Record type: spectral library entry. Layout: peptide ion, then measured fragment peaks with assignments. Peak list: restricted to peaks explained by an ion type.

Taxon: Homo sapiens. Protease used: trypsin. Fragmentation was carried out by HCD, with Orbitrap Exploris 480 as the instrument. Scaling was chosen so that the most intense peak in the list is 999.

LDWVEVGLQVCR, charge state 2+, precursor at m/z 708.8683
159.092 / 999 (W immonium), 903.473 / 885 (y8+), 675.361 / 571 (y6+), 774.426 / 409 (y7+), 1002.538 / 342 (y9+),
415.195 / 250 (b3+), 175.119 / 235 (y1+), 258.161 / 170 (internal WV-CO), 200.140 / 143 (internal QV-CO), 1188.618 / 115 (y10+),
229.119 / 114 (b2+), 143.119 / 110 (internal GL-CO), 171.112 / 89 (internal GL), 201.123 / 83 (a2+), 228.134 / 78 (internal QV),
505.259 / 75 (y4+), 1303.643 / 73 (y11+), 158.092 / 65 (y1-NH3+), 886.445 / 63 (y8-NH3+), 643.315 / 60 (b5+),
299.171 / 54 (internal GLQ), 286.155 / 52 (internal WV), 514.262 / 48 (b4+)
Conf.: 99%

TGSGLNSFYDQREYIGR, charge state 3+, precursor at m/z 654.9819
774.365 / 999 (y12++), 461.248 / 763 (y7++), 717.344 / 566 (y11++), 859.420 / 500 (y14++), 902.933 / 419 (y15++),
159.077 / 409 (b2+), 136.076 / 335 (Y immonium), 175.119 / 308 (y1+), 765.852 / 270 (y12-NH3++), 673.826 / 256 (y10++),
830.906 / 240 (y13++), 931.445 / 231 (y16++), 131.081 / 220 (a2+), 120.081 / 173 (F immonium), 600.293 / 159 (y9++),
452.243 / 107 (y7-H2O++), 637.323 / 97 (y5+), 285.118 / 90 (b4-H2O+), 518.762 / 88 (y8++), 765.363 / 83 (y12-H2O++),
246.108 / 70 (b3+), 508.287 / 70 (y4+), 232.140 / 69 (y2+), 894.426 / 67 (y15-NH3++), 452.739 / 65 (y7-NH3++),
1182.561 / 65 (y9-NH3+), 850.904 / 65 (y14-NH3++)
Conf.: 99%

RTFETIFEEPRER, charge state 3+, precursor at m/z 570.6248
120.081 / 999 (F immonium), 279.161 / 762 (y4++), 175.119 / 626 (y1+), 564.949 / 376 (p-NH3+++), 777.387 / 255 (y12++),
617.297 / 235 (b5-H2O+), 748.395 / 215 (b6+), 343.682 / 200 (y5++), 635.314 / 175 (b5+), 540.288 / 153 (y4-NH3+),
564.621 / 134 (p-H2O+++), 1153.560 / 126 (b9+), 815.397 / 115 (y6+), 945.433 / 113 (y7-NH3+), 1024.511 / 110 (b8+)
Conf.: 99%